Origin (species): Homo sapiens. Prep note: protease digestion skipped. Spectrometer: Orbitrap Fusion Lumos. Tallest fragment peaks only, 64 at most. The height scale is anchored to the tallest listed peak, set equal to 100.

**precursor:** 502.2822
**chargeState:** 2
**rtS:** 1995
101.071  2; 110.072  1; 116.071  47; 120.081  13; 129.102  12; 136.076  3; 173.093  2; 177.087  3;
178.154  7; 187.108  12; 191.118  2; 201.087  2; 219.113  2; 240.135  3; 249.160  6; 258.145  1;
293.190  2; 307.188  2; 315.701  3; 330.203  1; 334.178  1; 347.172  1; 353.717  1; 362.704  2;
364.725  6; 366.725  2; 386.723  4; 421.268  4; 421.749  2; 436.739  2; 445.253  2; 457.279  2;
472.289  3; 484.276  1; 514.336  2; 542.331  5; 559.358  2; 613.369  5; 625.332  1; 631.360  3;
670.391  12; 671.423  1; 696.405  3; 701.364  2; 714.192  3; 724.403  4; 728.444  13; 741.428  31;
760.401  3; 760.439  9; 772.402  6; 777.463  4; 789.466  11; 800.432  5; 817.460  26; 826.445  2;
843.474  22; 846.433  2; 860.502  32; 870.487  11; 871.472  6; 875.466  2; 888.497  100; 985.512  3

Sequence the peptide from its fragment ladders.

Precursor record: m/z 502.2822 | charge 2+ | neutral mass 1002.550 Da.

We read the y series from the C-terminus, starting from water plus a proton (19.018):
y1 116.071: +97.053 = P
y2 187.108: +71.037 = A
y3 334.178: +147.070 = F
y 875.466: +541.288 = a stretch of undetermined residues
How far from the last y ion to MH+? 128.09 = K

Take a proton (1.007) as the start and read the b series from the N-terminus:
b2 258.145: +257.138 = a gap (could be E + K, or R + T, in either order)
b 542.331: +284.186 = a gap (could be K + R, in either order)
b 670.391: +128.060 = Q
b 817.460: +147.069 = F
b 888.497: +71.037 = A
Taking water and the last b ion from MH+ leaves 97.05 = P

From b 258.145, y 875.466 and the neutral mass: 129.05 = E

From these steps alone: KE<gap 284.186>QFAP.

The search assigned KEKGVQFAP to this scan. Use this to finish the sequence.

The gap of 284.186 is KGV, calculated 284.185.
The peptide's calculated mass is 1002.550 Da.

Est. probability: 0.99
What each peak is: 101.07 Imm-Q, 116.07 y1, 120.08 Imm-F, 187.11 y2, 191.12 int. FA-CO, 219.11 int. FA, 240.14 b2-H2O, 258.15 b2, 334.18 y3, 347.17 int. QFA, 514.34 a5, 542.33 b5, 670.39 b6, 789.47 a7, 800.43 b7-NH3, 817.46 b7, 860.50 a8, 870.49 b8-H2O, 871.47 b8-NH3, 875.47 y8, 888.50 b8